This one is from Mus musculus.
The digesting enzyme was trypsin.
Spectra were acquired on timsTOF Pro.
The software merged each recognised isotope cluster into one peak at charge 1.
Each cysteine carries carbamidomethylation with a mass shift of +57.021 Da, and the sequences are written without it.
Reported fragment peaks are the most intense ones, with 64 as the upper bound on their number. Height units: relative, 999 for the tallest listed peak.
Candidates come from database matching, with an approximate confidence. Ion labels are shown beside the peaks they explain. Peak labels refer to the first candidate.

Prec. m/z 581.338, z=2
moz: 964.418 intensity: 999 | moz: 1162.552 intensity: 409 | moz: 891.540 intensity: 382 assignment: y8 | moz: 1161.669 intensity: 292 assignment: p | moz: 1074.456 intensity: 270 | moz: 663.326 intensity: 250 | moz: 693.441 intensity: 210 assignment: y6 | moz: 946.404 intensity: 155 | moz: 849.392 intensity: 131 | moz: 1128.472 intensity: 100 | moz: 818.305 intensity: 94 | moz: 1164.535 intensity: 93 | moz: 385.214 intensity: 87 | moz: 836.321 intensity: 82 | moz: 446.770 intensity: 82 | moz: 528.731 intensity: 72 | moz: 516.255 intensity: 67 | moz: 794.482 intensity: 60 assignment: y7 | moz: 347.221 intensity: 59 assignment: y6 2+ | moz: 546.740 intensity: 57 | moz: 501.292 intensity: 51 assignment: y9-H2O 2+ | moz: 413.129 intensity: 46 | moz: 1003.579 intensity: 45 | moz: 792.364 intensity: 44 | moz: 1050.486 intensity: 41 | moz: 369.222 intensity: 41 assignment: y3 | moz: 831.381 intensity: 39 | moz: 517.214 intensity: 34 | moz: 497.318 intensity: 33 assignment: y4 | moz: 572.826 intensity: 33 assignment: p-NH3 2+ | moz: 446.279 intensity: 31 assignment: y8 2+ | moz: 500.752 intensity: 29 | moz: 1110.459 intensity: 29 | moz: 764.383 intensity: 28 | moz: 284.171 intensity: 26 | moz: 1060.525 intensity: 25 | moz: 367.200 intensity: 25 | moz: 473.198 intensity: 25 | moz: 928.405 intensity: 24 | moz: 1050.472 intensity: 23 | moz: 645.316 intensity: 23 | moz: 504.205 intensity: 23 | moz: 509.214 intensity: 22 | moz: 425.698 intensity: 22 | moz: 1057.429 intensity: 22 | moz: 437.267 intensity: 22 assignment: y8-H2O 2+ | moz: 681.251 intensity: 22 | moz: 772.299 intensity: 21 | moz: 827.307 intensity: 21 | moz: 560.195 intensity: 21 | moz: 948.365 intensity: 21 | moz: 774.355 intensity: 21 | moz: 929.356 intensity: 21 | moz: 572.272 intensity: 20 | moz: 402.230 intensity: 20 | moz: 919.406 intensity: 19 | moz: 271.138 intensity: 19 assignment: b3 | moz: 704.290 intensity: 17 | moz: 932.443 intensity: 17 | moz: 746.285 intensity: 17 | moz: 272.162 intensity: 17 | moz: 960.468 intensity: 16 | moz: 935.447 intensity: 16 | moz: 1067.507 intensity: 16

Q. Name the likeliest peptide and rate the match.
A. AAQPTPVKPPR [99%]

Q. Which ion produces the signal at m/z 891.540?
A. Ion y8 is the peak at m/z 891.540: the last 8 residues (PTPVKPPR), charge 1+.

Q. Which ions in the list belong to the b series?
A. b3.

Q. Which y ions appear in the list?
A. y3, y4, y6, y7 and y8.

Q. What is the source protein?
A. Caveolae-associated protein 3 (Cavin3, Q91VJ2), residues 198 to 208.